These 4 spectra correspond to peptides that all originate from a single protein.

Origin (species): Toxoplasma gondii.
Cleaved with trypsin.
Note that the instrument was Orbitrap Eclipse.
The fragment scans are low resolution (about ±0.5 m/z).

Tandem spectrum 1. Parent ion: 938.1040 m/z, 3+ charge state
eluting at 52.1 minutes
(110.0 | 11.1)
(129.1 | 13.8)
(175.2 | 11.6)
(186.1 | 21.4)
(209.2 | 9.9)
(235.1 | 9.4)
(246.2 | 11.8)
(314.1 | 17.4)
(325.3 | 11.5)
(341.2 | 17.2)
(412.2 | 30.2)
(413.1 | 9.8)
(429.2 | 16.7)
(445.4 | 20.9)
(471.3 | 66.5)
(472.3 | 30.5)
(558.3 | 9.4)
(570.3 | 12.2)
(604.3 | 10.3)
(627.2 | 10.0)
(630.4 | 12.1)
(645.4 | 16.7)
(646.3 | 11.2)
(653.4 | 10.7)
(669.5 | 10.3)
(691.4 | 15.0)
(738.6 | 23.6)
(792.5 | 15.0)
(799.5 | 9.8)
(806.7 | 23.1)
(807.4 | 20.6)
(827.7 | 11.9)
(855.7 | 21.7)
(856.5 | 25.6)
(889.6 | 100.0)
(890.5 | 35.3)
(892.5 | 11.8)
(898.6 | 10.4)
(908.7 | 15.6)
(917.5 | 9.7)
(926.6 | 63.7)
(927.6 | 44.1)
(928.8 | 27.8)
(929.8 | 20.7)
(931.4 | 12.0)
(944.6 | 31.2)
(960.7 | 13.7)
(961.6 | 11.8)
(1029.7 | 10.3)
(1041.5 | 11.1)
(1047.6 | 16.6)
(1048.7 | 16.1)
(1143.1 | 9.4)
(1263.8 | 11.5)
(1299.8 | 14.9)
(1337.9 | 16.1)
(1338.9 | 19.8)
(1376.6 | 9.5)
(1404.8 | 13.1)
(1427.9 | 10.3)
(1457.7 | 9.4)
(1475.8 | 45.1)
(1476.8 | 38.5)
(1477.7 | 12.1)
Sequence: HVSSFSPLAPENAPDTDSAPTSETQAR
ID confidence: almost certain, 99%
Lower-ranked matches: none in contention
What each peak is: y1 at 175.2, a2 at 209.2, y2 at 246.2, y8 2+ at 445.4, b5 at 558.3, y5 at 604.3, b6 at 645.4, b13 2+ at 669.5, y6 at 691.4, y14 2+ at 738.6, y7 at 792.5, b8 at 855.7, y8 at 889.6, y8 M+1 at 890.5, a9 at 898.6, b9 at 926.6, b9 M+1 at 927.6, y9 at 960.7, y10-H2O at 1029.7, y10 at 1047.6, y12 at 1263.8, y14-H2O at 1457.7, y14 at 1475.8, y14 M+1 at 1476.8

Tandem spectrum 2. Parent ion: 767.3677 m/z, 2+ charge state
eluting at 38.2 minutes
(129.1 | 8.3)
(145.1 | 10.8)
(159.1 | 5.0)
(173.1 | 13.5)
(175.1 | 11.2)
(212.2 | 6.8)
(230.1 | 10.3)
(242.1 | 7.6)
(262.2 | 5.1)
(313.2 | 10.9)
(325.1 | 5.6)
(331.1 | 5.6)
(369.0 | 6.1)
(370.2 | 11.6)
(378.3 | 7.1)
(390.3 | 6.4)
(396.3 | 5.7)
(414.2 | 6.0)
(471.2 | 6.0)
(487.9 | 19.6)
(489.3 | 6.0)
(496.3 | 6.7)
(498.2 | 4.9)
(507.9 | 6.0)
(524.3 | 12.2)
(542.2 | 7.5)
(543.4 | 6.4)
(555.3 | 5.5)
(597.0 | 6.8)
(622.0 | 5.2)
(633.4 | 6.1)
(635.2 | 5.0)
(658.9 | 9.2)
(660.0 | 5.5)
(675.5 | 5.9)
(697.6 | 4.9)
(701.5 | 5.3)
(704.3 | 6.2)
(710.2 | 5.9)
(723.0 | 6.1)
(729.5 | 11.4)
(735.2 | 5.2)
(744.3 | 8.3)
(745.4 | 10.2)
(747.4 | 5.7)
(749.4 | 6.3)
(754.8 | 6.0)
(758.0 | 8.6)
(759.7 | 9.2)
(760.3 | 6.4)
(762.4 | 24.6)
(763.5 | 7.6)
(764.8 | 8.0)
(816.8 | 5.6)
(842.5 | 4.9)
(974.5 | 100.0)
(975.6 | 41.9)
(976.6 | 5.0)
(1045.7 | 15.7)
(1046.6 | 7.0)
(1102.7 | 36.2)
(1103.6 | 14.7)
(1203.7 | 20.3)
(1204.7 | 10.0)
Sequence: TAGTTGAPDSWVQSR
ID confidence: almost certain, 99%
Lower-ranked matches: none in contention
What each peak is: a2 at 145.1, immonium W at 159.1, b2 at 173.1, y1 at 175.1, b3-H2O at 212.2, b3 at 230.1, y2 at 262.2, b4-H2O at 313.2, b4 at 331.1, y3 at 390.3, b5-H2O at 414.2, y8 2+ at 487.9, b7-H2O at 542.2, y5 at 675.5, y6-NH3 at 745.4, y6 at 762.4, y6 M+1 at 763.5, y8 at 974.5, y8 M+1 at 975.6, y9 or b11 at 1045.7, y10 at 1102.7, y10 M+1 at 1103.6, y11 at 1203.7, y11 M+1 at 1204.7

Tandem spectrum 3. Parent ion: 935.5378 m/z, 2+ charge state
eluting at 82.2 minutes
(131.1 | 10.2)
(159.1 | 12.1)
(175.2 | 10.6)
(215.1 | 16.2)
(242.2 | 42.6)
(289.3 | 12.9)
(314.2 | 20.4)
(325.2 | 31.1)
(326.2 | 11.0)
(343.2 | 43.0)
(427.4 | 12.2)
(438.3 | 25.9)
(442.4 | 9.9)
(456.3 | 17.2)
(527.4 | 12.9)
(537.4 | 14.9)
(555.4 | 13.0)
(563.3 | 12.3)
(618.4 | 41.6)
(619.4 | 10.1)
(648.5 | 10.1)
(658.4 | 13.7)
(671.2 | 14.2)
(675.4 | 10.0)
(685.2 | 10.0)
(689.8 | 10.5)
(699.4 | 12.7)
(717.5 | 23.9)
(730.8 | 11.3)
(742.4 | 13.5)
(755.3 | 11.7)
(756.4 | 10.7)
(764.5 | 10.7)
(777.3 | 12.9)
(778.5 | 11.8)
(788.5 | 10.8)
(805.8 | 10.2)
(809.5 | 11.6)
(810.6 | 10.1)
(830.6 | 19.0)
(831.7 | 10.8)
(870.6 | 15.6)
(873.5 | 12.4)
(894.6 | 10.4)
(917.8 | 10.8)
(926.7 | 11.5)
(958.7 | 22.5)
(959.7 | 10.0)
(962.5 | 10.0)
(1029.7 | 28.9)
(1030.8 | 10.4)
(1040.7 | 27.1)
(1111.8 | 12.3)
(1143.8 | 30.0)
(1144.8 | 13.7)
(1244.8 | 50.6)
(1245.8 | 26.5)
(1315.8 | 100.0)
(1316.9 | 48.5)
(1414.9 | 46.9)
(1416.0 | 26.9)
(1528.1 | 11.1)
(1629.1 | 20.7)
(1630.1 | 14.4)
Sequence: LQTLVATNAQLVSELAAK
ID confidence: almost certain, 99%
Lower-ranked matches: none in contention
What each peak is: b2 at 242.2, y3 at 289.3, b3-H2O at 325.2, b3 at 343.2, b4-H2O at 438.3, b4 at 456.3, a5 at 527.4, b5-H2O at 537.4, b5 at 555.4, y6 at 618.4, y6 M+1 at 619.4, y13 2+ at 658.4, y7 at 717.5, y15 2+ at 764.5, y8 at 830.6, y8 M+1 at 831.7, b9-H2O at 894.6, parent-H2O 2+ at 926.7, y9 at 958.7, y9 M+1 at 959.7, y10 at 1029.7, y10 M+1 at 1030.8, b10 at 1040.7, y11 at 1143.8, y11 M+1 at 1144.8, y12 at 1244.8, y12 M+1 at 1245.8, y13 at 1315.8, y13 M+1 at 1316.9, y14 at 1414.9, y14 M+1 at 1416.0, y15 at 1528.1, y16 at 1629.1, y16 M+1 at 1630.1

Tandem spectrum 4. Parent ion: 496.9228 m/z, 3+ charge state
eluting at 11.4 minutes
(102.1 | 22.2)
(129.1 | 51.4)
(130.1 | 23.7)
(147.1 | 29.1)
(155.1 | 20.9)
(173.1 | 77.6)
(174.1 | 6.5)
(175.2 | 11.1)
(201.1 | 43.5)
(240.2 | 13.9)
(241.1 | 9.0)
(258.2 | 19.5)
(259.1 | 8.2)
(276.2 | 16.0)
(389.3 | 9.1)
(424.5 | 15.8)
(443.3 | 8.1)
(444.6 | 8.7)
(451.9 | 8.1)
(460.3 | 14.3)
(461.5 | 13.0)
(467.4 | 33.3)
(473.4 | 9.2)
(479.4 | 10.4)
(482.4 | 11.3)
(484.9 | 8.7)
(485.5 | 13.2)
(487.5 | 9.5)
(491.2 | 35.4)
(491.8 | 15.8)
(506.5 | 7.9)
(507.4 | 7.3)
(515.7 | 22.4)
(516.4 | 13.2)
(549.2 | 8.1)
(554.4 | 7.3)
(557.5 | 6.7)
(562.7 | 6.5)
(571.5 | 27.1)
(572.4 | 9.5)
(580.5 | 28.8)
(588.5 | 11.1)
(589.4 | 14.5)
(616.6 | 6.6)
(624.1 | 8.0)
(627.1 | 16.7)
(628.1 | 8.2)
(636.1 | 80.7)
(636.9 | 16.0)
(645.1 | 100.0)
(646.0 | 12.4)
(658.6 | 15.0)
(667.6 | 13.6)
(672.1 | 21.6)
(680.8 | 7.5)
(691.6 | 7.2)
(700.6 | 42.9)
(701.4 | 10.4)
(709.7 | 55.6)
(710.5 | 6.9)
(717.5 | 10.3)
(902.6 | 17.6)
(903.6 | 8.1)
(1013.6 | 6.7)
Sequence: AEEEKGKQEAIEK
ID confidence: almost certain, 99%
Lower-ranked matches: none in contention
What each peak is: y1-H2O at 129.1, y1 at 147.1, a2 at 173.1, b2 at 201.1, y2-H2O or b7 3+ at 258.2, y2 at 276.2, y3 at 389.3, y8 2+ at 451.9, y4 at 460.3, y12 3+ at 473.4, parent-H2O 3+ at 491.2, b9-H2O 2+ at 506.5, y9 2+ or b9 2+ at 515.7, y10 2+ at 580.5, y5 at 589.4, y11-H2O 2+ at 636.1, y11 2+ at 645.1, b12 2+ at 672.1, y12-H2O 2+ at 700.6, y12 2+ at 709.7, y6 at 717.5, y8 at 902.6, y8 M+1 at 903.6, y9-NH3 at 1013.6

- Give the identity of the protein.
  Trichohyalin, putative (TGME49_242790, S8GPD1).